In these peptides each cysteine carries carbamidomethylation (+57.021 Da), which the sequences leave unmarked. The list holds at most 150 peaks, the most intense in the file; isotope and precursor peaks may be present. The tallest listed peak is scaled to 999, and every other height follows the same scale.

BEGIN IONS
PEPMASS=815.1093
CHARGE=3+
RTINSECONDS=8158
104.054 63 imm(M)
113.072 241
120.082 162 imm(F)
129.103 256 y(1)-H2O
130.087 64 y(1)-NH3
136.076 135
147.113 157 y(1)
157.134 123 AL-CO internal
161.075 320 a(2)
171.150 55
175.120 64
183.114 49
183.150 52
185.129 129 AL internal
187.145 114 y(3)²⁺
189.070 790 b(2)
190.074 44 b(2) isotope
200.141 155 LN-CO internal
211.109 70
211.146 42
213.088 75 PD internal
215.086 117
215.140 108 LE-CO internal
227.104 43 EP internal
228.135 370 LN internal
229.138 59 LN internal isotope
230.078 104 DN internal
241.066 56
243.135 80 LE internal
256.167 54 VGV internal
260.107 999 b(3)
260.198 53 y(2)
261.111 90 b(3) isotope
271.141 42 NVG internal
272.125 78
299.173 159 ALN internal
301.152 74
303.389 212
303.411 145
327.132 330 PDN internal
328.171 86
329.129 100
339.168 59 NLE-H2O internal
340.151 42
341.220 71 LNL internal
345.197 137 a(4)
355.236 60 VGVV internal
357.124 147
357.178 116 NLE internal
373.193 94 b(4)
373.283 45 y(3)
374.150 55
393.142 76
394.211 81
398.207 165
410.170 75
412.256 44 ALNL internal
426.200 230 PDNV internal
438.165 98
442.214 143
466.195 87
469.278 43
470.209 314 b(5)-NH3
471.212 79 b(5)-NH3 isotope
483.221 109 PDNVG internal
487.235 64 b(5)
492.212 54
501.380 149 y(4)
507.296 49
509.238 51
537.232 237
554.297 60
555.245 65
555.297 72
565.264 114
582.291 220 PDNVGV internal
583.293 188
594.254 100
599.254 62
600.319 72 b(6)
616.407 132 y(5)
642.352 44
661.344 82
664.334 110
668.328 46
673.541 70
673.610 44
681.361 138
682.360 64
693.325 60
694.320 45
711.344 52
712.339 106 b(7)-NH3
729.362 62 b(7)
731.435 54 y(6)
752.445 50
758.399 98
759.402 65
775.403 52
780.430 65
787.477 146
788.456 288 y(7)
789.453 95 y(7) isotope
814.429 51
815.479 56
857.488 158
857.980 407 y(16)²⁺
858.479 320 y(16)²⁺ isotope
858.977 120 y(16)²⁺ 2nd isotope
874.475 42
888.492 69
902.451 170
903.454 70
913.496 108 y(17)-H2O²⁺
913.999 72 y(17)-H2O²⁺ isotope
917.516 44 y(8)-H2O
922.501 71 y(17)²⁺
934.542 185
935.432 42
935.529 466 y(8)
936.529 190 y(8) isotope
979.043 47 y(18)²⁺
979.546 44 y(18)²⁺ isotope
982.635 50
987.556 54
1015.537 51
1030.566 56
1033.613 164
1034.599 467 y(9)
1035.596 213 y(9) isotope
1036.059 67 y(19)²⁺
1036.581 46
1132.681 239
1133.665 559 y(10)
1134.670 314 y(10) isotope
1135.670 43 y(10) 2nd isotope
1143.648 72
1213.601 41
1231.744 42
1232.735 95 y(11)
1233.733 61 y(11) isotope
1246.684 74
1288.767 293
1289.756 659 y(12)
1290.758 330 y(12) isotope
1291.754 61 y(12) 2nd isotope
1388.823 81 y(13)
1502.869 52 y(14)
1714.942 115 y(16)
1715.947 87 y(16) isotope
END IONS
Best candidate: GMALNLEPDNVGVVVFGN[+0.9840]DKLIK
Match probability: 99%
Next best: nothing close
PTMs: deamidation on N18
Molecular formula: C109H179N27O34S
Calculated monoisotopic mass: 2442.2828 Da
Intensity explained: 65%
Backbone bonds with an ion: 20 of 22
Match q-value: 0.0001

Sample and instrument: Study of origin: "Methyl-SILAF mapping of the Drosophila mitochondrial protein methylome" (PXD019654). Species sampled: Drosophila melanogaster. Enzymatic digestion was performed using trypsin. Fragmented by HCD.